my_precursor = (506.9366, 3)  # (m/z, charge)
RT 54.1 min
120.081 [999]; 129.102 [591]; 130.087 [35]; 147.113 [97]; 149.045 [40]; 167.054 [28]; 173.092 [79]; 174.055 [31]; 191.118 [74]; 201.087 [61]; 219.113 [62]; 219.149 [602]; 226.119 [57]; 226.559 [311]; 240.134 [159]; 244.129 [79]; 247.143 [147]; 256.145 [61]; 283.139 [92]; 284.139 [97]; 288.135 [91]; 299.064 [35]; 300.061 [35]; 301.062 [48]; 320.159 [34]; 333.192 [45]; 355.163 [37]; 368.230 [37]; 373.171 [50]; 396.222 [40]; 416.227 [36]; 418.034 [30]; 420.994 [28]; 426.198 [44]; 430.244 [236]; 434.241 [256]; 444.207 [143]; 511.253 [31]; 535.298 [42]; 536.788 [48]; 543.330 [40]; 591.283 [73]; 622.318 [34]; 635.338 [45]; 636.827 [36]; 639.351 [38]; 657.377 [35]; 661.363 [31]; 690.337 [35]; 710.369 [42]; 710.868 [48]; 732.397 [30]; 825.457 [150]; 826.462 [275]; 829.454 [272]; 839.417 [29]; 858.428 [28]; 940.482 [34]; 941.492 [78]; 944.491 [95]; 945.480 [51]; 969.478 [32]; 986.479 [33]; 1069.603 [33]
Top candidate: no reliable match
Measured neutral mass: 1517.788 Da

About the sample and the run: Sample species: Fervidobacterium gondwanense DSM 13020. Sample conditions: strain: DSM 13020; genome: CP126501. Protease for the digest: trypsin. The instrument used was Orbitrap Exploris 480.